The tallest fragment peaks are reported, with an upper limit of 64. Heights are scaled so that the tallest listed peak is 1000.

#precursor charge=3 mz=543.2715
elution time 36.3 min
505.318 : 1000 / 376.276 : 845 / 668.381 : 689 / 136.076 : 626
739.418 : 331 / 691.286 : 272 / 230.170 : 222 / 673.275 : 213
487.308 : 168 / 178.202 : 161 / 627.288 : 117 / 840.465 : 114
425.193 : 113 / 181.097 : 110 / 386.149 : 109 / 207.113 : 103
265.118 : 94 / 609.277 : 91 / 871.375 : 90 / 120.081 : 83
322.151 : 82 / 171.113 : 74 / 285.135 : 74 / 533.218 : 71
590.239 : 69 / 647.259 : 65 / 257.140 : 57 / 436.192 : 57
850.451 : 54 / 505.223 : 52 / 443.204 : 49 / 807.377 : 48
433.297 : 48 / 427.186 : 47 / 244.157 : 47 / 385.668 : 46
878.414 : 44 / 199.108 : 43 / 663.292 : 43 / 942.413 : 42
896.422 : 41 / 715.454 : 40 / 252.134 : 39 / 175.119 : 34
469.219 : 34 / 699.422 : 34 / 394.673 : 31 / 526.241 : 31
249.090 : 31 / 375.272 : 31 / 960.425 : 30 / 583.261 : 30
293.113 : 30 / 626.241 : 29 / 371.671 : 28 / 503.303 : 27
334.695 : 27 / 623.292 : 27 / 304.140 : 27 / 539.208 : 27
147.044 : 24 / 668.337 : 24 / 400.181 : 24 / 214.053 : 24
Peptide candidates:
1. TM(+15.99)HFGTPTAYEK(+229.16): 0.98
PTMs: oxidation on M2 and a TMT 6/10/11-plex tag on K12
Formula: C70[13C]4H111N16[15N]O22S
Theoretical neutral mass: 1626.7915 Da
Precursor mass error: +0.7 ppm
Cleavages seen: 10 of 11
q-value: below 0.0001
Annotated peaks:
505.318 : 1000 y_2 / 376.276 : 845 y_1 / 668.381 : 689 y_3 / 136.076 : 626 imm. Y
739.418 : 331 y_4 / 691.286 : 272 b_6 / 230.170 : 222 intact tag / 673.275 : 213 b_6-H2O
487.308 : 168 y_2-H2O / 178.202 : 161 ? / 627.288 : 117 b_6-CH4SO / 840.465 : 114 y_5
425.193 : 113 ? / 181.097 : 110 internal TP-H2O / 386.149 : 109 b_3 / 207.113 : 103 ?
265.118 : 94 internal YE-CO / 609.277 : 91 ? / 871.375 : 90 b_8-H2O / 120.081 : 83 imm. F
322.151 : 82 b_3-CH4SO / 171.113 : 74 internal TP-CO / 285.135 : 74 internal HF / 533.218 : 71 b_4
590.239 : 69 b_5 / 647.259 : 65 ? / 257.140 : 57 internal HF-CO / 436.192 : 57 b_8-H2O 2+
850.451 : 54 ? / 505.223 : 52 a_4 / 443.204 : 49 internal HFGT / 807.377 : 48 ?
433.297 : 48 ? / 427.186 : 47 ? / 244.157 : 47 y_2-H2O 2+ / 385.668 : 46 b_7-H2O 2+
878.414 : 44 ? / 199.108 : 43 internal TP / 663.292 : 43 a_6 / 942.413 : 42 b_9-H2O
896.422 : 41 b_9-CH4SO / 715.454 : 40 ? / 252.134 : 39 ? / 175.119 : 34 ?
469.219 : 34 b_4-CH4SO / 699.422 : 34 ? / 394.673 : 31 b_7 2+ / 526.241 : 31 b_5-CH4SO
249.090 : 31 b_2 / 375.272 : 31 ? / 960.425 : 30 b_9 / 583.261 : 30 ?
293.113 : 30 internal YE / 626.241 : 29 ? / 371.671 : 28 ? / 503.303 : 27 ?
334.695 : 27 y_3 2+ / 623.292 : 27 ? / 304.140 : 27 ? / 539.208 : 27 ?
147.044 : 24 ? / 668.337 : 24 ? / 400.181 : 24 ? / 214.053 : 24 ?

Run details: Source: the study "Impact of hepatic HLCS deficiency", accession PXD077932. Species sampled: Mus musculus. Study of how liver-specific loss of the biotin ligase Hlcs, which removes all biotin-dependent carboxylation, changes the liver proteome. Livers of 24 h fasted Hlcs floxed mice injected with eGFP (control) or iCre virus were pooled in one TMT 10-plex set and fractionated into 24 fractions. Sample conditions: run type: fraction series; material: liver; genotype: Hlcs floxed; time: 24 h fasted; tmt mix: eGFP-injected control and iCre-injected Hlcs liver knockout; fraction: 20. Digestion was done with trypsin. Acquired on Orbitrap Fusion Lumos with HCD.